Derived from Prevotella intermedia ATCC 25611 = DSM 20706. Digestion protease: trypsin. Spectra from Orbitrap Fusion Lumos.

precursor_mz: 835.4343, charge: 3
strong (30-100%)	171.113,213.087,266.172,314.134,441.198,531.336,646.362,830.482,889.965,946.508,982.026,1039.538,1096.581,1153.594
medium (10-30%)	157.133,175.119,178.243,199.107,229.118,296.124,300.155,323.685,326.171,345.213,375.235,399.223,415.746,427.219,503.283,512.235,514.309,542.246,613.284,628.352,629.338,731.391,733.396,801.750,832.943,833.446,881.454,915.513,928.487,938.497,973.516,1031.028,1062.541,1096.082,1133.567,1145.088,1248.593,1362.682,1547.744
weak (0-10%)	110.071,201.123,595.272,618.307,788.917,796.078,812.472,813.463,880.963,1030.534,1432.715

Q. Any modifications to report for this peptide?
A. Yes. To be listed: deamidation on N19.

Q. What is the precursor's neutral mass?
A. (m/z − 1.00728) × 3 = 2503.281 Da.

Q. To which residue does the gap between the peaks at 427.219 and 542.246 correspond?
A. The difference is 115.027, which corresponds to aspartate (D), residue mass 115.027.

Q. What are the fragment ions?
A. 531.336 y4, 266.172 y4++, 889.965 y16++, 1039.538 y19++, 314.134 b3, 982.026 y18++, 1153.594 y21++, 213.087 internal PD, 1096.581 y20++ isotope, 946.508 y17++, 171.113 a2, 830.482 y7, 646.362 y5, 441.198 internal PDLD, 1096.082 y20++, 199.107 b2, 833.446 y15++ isotope, 542.246 b5, 733.396 y13++, 415.746 y7++, 175.119 y1, 323.685 y5++, 832.943 y15++, 1145.088 y21-NH3++, 512.235 internal PDLDA, 514.309 y4-NH3, 801.750 y22+++, 1031.028 y19-NH3++, 300.155 internal LDA, 973.516 y18-NH3++, 427.219 b4, 881.454 y16-NH3++, 399.223 a4, 613.284 b6, 326.171 internal PDL, 628.352 y5-H2O, 296.124 b3-H2O, 629.338 y5-NH3, 229.118 internal DL, 928.487 y8-NH3, 788.917 y14-NH3++, 812.472 y7-H2O, 110.071 immonium H, 1030.534 y19-H2O++, 595.272 b6-H2O, 201.123 internal DL-CO, 813.463 y7-NH3, 880.963 y16-H2O++

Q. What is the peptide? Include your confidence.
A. TPDLDAINAQHQAALDALN[Deamidated]SRLR - confident